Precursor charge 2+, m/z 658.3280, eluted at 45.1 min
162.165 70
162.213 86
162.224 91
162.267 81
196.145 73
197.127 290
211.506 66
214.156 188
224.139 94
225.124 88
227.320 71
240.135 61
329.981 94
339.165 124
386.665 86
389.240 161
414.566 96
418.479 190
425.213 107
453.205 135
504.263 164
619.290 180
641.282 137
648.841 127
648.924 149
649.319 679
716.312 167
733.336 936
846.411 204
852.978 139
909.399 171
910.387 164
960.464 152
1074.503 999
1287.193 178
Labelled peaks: 389.24 is y3, 504.26 is y4, 619.29 is y5, 733.34 is y6, 846.41 is y7, 960.46 is y8, 1074.50 is y9, 716.31 is y6-17, 224.14 is b2-18, 225.12 is b2-17, 339.17 is b3-17, 453.21 is b4-17, 909.40 is b8-18, 910.39 is b8-17, 214.16 is a2, 649.32 is p-18^2
First choice: QLNNLNDDLEK, probability 99%
Modifications: none
Elemental formula: C54H90N16O22
Theoretical neutral mass: 1314.6416 Da
Mass error: -0.1 ppm
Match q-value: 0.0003
Protein: Leucine-rich repeat-containing protein DDB_G0290503 (LOC113044981, A0A6P6JM75)
Neutral mass: 1314.641 Da
Order not shown by the fragments: Q1-L2, L9-K11

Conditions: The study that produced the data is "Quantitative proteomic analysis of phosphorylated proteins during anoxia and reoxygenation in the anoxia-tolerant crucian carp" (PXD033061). The analysed material came from Carassius carassius. Enzymatic digestion was performed using trypsin. Mass spectrometer: Q Exactive.